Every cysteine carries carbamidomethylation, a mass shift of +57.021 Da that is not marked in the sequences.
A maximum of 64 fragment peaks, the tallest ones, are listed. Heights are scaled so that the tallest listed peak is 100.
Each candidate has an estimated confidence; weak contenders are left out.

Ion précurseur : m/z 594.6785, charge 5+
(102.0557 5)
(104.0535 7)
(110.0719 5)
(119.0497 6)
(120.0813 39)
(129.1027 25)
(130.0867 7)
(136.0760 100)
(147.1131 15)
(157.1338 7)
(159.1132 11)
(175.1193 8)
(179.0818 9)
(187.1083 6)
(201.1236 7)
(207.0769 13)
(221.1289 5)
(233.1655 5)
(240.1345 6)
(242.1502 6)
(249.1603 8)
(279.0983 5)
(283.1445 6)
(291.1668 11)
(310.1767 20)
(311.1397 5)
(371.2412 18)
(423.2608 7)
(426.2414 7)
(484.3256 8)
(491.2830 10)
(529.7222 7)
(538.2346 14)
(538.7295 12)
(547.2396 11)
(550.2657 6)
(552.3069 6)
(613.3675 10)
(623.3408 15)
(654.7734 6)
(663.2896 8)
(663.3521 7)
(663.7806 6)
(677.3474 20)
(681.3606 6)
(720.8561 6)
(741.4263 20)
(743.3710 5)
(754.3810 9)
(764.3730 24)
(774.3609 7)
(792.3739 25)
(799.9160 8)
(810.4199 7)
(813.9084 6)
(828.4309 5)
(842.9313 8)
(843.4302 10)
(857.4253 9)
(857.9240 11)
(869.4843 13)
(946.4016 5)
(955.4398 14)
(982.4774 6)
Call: QDKHYGYNSYSVSNSEKDIMAEIYK (high)
Molecular formula: C130H193N33O45S
Precursor error: +0.4 ppm
Matched intensity: 46%
Precursor neutral mass: 2968.356 Da
Order taken from the database: Q1-S9, N14-I19
Marked peaks: immonium E 102.06; immonium M 104.05; immonium H 110.07; y1-H2O 129.10; y1-NH3 130.09; immonium Y 136.08; y1 147.11; internal SV-CO 159.11; internal SV 187.11; y2 310.18; y3 423.26; b9-H2O^2 538.23; b9-NH3^2 538.73; b9^2 547.24; y4 552.31; y5 623.34; b11-NH3^2 663.78; y12^2 720.86; y6 754.38; y13^2 764.37; y14^2 813.91; y15^2 857.43; y15^2 isotope 857.92

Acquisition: The material is from Homo sapiens. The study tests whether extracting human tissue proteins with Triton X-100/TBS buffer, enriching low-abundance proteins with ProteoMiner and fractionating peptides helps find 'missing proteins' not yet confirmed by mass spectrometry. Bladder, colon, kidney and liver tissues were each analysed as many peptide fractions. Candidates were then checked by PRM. Sample conditions: material: kidney tissue; method: LC-MS/MS, Q Exactive HF. The sample was digested using trypsin. Fragmentation: HCD.